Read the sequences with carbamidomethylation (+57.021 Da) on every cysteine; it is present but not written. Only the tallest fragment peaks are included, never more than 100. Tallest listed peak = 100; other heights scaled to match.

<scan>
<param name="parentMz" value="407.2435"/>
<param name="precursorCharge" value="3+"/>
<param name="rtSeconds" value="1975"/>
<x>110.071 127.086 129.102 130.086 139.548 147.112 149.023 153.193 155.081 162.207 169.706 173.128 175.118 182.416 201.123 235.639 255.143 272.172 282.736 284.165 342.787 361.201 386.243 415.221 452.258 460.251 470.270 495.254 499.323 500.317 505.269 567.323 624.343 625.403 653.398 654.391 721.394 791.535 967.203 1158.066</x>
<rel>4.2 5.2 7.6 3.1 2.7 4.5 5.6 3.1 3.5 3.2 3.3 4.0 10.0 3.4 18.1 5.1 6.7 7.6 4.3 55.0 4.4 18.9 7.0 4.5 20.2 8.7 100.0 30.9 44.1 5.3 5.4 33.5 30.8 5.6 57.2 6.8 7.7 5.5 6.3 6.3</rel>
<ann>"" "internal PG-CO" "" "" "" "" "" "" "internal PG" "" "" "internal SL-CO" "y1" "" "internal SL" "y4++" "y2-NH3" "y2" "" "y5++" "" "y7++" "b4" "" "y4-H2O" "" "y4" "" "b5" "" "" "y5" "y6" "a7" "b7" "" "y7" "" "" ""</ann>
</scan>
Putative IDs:
* KSLGLPGPPTPR: confident
Mods: none; Intensity explained: 77%; Residues whose order the peaks leave open: K1-G4, P9-T10

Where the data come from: The origin of the sample is Homo sapiens. Proteins were subjected to digestion with trypsin. Tandem mass spectra were obtained by HCD.